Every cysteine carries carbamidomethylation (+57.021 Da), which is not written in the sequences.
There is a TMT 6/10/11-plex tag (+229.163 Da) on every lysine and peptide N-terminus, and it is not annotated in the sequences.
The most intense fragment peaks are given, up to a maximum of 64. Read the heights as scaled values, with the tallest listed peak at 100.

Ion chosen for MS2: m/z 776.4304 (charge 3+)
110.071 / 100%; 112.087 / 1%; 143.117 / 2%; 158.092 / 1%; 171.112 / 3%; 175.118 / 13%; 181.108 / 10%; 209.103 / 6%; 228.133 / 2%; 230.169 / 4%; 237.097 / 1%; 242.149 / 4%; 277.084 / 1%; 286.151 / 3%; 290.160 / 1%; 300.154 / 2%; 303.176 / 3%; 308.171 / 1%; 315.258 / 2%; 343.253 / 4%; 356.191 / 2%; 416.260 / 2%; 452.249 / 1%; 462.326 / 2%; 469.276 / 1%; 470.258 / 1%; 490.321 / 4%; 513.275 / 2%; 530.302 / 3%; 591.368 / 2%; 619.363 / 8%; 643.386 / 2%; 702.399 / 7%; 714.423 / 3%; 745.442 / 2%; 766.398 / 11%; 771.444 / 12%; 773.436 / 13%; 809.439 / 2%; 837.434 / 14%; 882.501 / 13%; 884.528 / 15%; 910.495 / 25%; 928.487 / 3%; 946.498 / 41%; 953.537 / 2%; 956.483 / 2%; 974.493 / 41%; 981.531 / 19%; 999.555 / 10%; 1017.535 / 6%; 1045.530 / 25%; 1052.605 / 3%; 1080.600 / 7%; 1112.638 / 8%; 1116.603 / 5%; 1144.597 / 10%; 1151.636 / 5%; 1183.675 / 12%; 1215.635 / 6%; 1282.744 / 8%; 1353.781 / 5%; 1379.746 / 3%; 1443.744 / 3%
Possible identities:
#1 LFEM[+15.9949]AHAVALDLGALNIQR (confidence 0.99)
Formula: C101[13C]4H172N27[15N]O29S | Calculated monoisotopic mass: 2326.2670 Da | Error: +1.0 ppm | Backbone bonds with an ion: 18 of 18 | Precursor neutral mass: 2326.269 Da
Peak assignments: Imm-H (110.07), Imm-R-NH3 (112.09), AV-CO internal (143.12), y1-NH3 (158.09), AV internal (171.11), y1 (175.12), AH-CO internal (181.11), AH internal (209.10), LN internal (228.13), intact tag (230.17), IQ internal (242.15), EM[+15.9949] internal (277.08), y2-NH3 (286.15), ALD internal (300.15), y2 (303.18), HAV internal (308.17), a1 (315.26), b1 (343.25), NIQ internal (356.19), y3 (416.26), a2 (462.33), LNIQ internal (469.28), b2 (490.32), y4-NH3 (513.28), y4 (530.30), a3 (591.37), b3 (619.36), y5 (643.39), b4-CH4SO (702.40), y6 (714.42), b4 (766.40), y7 (771.44), b5-CH4SO (773.44), a5 (809.44), b5 (837.43), y8 (884.53), b6-CH4SO (910.50), a6 (946.50), b6-H2O (956.48), b6 (974.49), b7-CH4SO (981.53), y9 (999.56), a7 (1017.54), b7 (1045.53), b8-CH4SO (1080.60), y10 (1112.64), a8 (1116.60), b8 (1144.60), b9-CH4SO (1151.64), y11 (1183.68), b9 (1215.64), y12 (1282.74), y13 (1353.78), b11-CH4SO (1379.75), b11 (1443.74)

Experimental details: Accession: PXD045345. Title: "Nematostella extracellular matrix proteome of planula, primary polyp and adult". Material from Nematostella vectensis was analysed. Sample details: material: decellularized mesoglea (extracellular matrix). Enzyme used for proteolysis: trypsin. The instrument in this experiment was Q Exactive.